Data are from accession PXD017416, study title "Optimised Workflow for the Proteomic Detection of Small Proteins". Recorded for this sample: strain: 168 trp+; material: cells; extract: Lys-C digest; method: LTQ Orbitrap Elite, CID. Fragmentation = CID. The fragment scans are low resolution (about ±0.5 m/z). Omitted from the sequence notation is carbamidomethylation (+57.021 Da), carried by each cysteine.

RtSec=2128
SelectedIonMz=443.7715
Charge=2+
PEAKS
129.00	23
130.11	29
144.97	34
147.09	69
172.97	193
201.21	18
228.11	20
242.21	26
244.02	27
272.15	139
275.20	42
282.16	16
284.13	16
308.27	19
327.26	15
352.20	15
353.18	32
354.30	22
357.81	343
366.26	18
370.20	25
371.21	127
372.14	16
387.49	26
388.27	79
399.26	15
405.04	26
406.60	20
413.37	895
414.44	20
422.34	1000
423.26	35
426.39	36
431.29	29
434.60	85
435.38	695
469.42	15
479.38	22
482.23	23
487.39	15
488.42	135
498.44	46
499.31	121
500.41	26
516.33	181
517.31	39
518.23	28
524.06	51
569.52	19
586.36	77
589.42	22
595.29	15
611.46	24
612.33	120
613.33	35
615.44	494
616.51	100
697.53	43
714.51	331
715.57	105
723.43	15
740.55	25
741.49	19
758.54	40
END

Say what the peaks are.
y1-NH3 (130.11), a1 (144.97), y1 (147.09), b1 (172.97), b2 (272.15), y2 (275.20), b3-H2O (353.18), y6 2+ (357.81), b3 (371.21), b3 13C (372.14), y3 (388.27), parent-H2O 2+ (434.60), b4-NH3 (482.23), b4 or y4-NH3 (499.31), y4 (516.33), y4 13C (517.31), b5 (612.33), b5 13C (613.33), y5 (615.44), y5 13C (616.51), y6-NH3 (697.53), y6 (714.51), y6 13C (715.57), b6 (740.55)

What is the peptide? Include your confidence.
[+43.0058]-EVVQLKK
Confidence in the match: 90%

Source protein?
Small ribosomal subunit protein uS2 (rpsB, P21464), residues 133 to 139.

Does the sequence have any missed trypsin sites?
The enzyme failed to cut after K6, giving a count of 1.